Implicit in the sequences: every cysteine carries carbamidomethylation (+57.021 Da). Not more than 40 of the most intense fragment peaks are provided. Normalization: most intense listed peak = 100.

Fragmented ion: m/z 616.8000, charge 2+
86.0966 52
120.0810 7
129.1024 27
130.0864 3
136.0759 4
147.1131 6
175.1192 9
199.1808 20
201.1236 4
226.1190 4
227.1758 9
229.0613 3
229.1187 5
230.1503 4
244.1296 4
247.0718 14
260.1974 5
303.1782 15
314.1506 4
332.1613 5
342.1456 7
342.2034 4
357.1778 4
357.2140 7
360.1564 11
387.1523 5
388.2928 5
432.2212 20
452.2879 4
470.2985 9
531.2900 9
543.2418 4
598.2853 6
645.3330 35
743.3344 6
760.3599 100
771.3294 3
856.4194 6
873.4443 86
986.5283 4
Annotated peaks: nothing assigned
Best candidate: no confident match
Measured neutral mass: 1231.585 Da

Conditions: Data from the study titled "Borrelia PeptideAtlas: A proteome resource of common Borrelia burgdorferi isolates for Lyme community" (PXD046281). Organism: Borreliella burgdorferi. Sample details: run type: fraction series; strain: B31-5A4; extract: total proteome, high pH reversed-phase fractionation; fraction: fraction 9.